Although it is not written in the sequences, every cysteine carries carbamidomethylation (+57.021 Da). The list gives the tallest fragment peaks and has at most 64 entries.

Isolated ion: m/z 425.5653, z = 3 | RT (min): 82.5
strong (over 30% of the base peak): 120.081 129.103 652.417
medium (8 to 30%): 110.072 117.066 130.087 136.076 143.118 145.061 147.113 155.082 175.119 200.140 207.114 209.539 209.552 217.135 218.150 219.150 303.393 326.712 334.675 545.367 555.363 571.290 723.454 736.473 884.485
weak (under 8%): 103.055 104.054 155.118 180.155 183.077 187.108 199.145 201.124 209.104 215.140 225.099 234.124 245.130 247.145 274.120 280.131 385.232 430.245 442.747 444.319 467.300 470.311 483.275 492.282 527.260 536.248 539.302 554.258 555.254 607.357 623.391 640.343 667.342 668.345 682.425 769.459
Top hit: GSFVDSHTLLAK (99%)
Elemental formula: C57H91N15O18; Cleavages seen: 9 of 11; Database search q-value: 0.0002; Protein match: Thioredoxin reductase 1, mitochondrial (Trxr1, P91938); Protein positions: 235-246; Protein's organism: Drosophila melanogaster; Measured neutral mass: 1273.674 Da
Ion assignments: 110.072 [immonium H], 117.066 [a2], 120.081 [immonium F], 129.103 [y1-H2O], 130.087 [y1-NH3], 145.061 [b2], 147.113 [y1], 200.140 [y2-H2O], 201.124 [y2-NH3], 218.150 [y2], 274.120 [b3-H2O], 385.232 [y7++], 442.747 [y8++], 444.319 [y4], 483.275 [y9-H2O++], 492.282 [y9++], 545.367 [y5], 682.425 [y6], 769.459 [y7], 884.485 [y8]

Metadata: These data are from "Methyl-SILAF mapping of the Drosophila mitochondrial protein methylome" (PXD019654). Organism(s): Drosophila melanogaster. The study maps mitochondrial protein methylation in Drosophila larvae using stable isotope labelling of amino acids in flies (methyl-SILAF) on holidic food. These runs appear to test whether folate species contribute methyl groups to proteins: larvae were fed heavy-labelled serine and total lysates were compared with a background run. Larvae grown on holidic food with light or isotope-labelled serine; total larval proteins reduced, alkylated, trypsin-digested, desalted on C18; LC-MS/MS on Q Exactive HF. Protease for the digest: trypsin. Fragmented by HCD.